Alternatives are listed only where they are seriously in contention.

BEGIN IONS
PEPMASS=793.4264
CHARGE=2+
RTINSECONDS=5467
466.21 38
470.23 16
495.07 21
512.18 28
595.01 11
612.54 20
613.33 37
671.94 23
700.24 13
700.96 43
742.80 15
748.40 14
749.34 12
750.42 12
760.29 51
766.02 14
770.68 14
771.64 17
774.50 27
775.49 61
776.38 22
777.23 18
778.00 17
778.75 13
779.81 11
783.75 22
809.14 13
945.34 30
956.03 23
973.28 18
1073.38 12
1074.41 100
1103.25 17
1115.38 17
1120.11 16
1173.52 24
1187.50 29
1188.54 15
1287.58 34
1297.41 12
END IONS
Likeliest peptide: ANINVENAFFTLAR(+6) (confidence 99%)
Mods: a heavy SILAC label on R14
Calculated monoisotopic mass: 1584.8356 Da
Cleavages seen: 8 of 13
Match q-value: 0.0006
Protein match: Ras-related protein Rab-8A (Rab8a, P55258)
Residues: 154-167
Protein's organism: Mus musculus
Peak annotations: {"y9": 1074.41, "y6": 760.29, "y12^2+": 700.96, "y4": 466.21, "y5": 613.33, "y11": 1287.58, "y8": 945.34, "b5": 512.18, "y10": 1173.52, "b5-NH3": 495.07, "b9": 973.28}

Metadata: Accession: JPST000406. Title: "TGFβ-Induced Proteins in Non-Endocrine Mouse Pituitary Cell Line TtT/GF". In terms of species, the sample is from Mus musculus. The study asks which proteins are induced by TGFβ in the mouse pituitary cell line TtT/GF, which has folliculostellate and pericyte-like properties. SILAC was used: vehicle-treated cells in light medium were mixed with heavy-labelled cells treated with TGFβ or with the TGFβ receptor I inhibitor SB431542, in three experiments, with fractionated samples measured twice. Experimental condition: strain: TtT/GF; material: cultured cells; silac mix: vehicle (light) and SB431542 TGFβ receptor I inhibitor (heavy); fraction: fraction 11. For digestion, trypsin was used. The instrument used was LTQ Orbitrap. The fragment scans are low resolution (about ±0.5 m/z).